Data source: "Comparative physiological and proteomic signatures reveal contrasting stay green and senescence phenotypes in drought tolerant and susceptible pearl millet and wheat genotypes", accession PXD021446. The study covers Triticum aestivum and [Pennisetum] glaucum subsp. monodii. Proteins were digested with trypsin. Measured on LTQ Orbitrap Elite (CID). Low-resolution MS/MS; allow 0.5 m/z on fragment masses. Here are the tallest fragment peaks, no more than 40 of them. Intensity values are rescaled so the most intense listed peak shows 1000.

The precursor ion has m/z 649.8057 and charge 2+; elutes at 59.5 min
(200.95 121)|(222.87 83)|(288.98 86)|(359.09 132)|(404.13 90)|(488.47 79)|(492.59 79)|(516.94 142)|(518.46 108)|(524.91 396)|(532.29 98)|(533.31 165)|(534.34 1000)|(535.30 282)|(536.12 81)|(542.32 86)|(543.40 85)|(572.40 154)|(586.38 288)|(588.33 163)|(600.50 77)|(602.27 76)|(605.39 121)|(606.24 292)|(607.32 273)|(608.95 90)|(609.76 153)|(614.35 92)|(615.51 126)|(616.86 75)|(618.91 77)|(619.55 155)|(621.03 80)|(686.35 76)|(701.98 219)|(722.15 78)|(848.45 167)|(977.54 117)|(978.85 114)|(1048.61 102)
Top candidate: SYAEM[+15.9949]ENVIAR
Confidence in the match: 0.99
Calculated monoisotopic mass: 1297.5973 Da
Error: -0.3 ppm
Cleavages seen: 5 of 10
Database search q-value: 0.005
Observed mass: 1297.597 Da
Fragment matches:
(200.95 121) (n/a)|(222.87 83) (n/a)|(288.98 86) (n/a)|(359.09 132) (n/a)|(404.13 90) (n/a)|(488.47 79) (n/a)|(492.59 79) (n/a)|(516.94 142) (n/a)|(518.46 108) (n/a)|(524.91 396) (y9²⁺)|(532.29 98) (n/a)|(533.31 165) (n/a)|(534.34 1000) (n/a)|(535.30 282) (n/a)|(536.12 81) (n/a)|(542.32 86) (n/a)|(543.40 85) (n/a)|(572.40 154) (y5)|(586.38 288) (n/a)|(588.33 163) (n/a)|(600.50 77) (n/a)|(602.27 76) (n/a)|(605.39 121) (n/a)|(606.24 292) (y10²⁺)|(607.32 273) (n/a)|(608.95 90) (n/a)|(609.76 153) (n/a)|(614.35 92) (n/a)|(615.51 126) (n/a)|(616.86 75) (n/a)|(618.91 77) (n/a)|(619.55 155) (n/a)|(621.03 80) (n/a)|(686.35 76) (n/a)|(701.98 219) (n/a)|(722.15 78) (n/a)|(848.45 167) (y7)|(977.54 117) (y8)|(978.85 114) (n/a)|(1048.61 102) (y9)